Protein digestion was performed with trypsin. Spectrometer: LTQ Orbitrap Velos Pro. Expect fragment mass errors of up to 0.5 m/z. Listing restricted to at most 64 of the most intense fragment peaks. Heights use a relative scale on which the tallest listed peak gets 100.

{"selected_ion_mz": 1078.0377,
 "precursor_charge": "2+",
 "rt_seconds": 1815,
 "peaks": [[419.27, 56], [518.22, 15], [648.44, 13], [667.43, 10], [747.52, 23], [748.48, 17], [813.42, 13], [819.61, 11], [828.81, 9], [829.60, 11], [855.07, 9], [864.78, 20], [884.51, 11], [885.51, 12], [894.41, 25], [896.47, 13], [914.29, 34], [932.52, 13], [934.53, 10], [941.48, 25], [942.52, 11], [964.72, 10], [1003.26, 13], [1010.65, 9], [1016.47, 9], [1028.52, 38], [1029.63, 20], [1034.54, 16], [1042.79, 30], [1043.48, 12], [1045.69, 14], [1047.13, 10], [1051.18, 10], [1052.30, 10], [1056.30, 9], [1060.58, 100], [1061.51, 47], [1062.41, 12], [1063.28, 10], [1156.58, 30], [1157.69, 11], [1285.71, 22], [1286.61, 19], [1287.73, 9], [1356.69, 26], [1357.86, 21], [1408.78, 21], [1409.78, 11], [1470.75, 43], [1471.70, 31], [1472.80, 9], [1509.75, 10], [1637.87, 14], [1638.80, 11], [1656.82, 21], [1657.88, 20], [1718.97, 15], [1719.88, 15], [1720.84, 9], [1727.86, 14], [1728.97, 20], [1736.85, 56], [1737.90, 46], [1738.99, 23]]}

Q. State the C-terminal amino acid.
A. R, that is, arginine.

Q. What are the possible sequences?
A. AGSLVAWNAEQSGHTQVPFR
Posterior probability: 0.99

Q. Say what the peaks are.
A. 419.27 (y3); 518.22 (y4); 667.43 (b7-H2O); 747.52 (y6); 884.51 (y7); 914.29 (y16++); 941.48 (y8); 942.52 (y8 isotope); 1028.52 (y9); 1029.63 (y9 isotope); 1042.79 (y19++); 1156.58 (y10); 1157.69 (y10 isotope); 1285.71 (y11); 1286.61 (y11 isotope); 1356.69 (y12); 1357.86 (y12 isotope); 1408.78 (b14); 1409.78 (b14 isotope); 1470.75 (y13); 1471.70 (y13 isotope); 1509.75 (b15); 1637.87 (b16); 1656.82 (y14); 1657.88 (y14 isotope); 1727.86 (y15); 1736.85 (b17); 1737.90 (b17 isotope)